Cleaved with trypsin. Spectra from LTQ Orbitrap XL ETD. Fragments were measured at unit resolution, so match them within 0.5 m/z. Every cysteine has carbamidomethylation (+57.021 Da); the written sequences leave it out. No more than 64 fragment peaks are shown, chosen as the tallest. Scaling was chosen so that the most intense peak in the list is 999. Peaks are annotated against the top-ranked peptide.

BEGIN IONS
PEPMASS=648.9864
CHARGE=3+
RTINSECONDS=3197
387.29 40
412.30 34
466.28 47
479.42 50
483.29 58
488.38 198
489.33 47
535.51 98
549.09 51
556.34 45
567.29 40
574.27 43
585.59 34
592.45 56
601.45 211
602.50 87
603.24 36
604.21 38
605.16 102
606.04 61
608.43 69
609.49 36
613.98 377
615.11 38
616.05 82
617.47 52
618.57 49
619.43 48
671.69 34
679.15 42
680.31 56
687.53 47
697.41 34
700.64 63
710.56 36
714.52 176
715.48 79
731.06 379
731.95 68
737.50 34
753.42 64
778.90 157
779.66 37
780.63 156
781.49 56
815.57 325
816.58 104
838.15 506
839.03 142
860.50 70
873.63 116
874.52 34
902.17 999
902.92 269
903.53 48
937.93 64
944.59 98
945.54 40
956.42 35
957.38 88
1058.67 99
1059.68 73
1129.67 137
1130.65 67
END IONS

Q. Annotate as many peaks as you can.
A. 574.27 is y5; 687.53 is y6; 616.05 is y10²⁺; 680.31 is y11²⁺; 731.06 is y12²⁺; 780.63 is y13²⁺; 838.15 is y14²⁺; 902.17 is y16²⁺; 556.34 is y5-H2O; 697.41 is b8-H2O; 873.63 is y15²⁺ or y7

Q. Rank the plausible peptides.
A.
  AAGADVTEGHYWLDLAQK (prob. 99%)

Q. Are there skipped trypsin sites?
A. No site was missed.

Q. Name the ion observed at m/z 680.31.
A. At m/z 680.31 the ion is y11²⁺, which denotes the last 11 residues (EGHYWLDLAQK), charge 2+.